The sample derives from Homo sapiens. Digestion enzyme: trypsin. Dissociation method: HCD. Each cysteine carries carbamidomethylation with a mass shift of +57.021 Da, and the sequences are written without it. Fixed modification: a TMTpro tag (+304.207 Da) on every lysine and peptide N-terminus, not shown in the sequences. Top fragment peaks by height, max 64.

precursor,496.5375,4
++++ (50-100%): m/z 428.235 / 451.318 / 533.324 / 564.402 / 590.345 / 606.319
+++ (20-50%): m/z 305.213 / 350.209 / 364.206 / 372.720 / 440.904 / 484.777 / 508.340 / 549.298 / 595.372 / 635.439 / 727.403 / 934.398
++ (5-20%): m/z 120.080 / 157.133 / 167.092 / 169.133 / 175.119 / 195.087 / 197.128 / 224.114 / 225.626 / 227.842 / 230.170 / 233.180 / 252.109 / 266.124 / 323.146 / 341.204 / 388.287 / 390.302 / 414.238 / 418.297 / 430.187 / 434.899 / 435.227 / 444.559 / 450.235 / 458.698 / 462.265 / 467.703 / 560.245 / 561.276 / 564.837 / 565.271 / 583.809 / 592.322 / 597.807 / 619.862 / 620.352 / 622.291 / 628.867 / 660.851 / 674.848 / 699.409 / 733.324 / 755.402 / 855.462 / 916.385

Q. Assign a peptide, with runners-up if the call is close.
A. LN[Deamidated]GHQLENHALK (firm)

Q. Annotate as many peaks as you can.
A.
167.09 internal GH-CO
195.09 internal GH
224.11 internal NH-CO
252.11 internal NH
266.12 internal HQ
305.21 cleaved tag
323.15 internal GHQ
364.21 b_4++
390.30 a_1
418.30 b_1
428.24 b_5++
450.24 b_9+++
451.32 y_1
484.78 b_6++
533.32 b_2
549.30 b_7++
564.40 y_2
564.84 y_7++
590.35 b_3
597.81 b_8-NH3++
606.32 b_8++
619.86 y_8-H2O++
620.35 y_8-NH3++
628.87 y_8++
635.44 y_3
674.85 b_9++
699.41 a_4
727.40 b_4
855.46 b_5

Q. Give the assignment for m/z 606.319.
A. Peak at m/z 606.319, assigned b_8++: the first 8 residues (LNGHQLEN), charge 2+.